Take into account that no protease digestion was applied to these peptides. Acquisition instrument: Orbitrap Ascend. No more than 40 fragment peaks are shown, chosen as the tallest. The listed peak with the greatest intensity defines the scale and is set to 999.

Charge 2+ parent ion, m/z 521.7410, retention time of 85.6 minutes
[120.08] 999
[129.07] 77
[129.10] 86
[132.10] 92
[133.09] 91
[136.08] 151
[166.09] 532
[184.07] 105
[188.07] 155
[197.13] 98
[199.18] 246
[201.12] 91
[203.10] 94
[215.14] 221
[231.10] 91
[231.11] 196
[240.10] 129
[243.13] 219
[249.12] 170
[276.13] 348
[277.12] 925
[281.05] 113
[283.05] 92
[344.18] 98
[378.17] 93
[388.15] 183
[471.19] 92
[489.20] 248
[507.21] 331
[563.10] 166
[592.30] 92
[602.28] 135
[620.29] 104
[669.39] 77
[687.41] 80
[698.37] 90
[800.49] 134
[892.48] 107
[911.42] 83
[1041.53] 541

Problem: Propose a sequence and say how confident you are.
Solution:
#1 FETEIEQF - 98%

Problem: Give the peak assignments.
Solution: Imm-F (120.08), y1 (166.09), internal ET-CO (203.10), internal EI-CO (215.14), internal ET (231.10), internal EI (243.13), a2 (249.12), y2-H2O (276.13), b2 (277.12), internal TEI (344.18), b3 (378.17), b4-H2O (489.20), b4 (507.21), a5 (592.30), b5-H2O (602.28), b5 (620.29)

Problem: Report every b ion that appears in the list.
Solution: b2, b3, b4 and b5.

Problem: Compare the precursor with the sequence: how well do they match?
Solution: Taking 521.7400 as the calculated m/z, the error equals +1.9 ppm.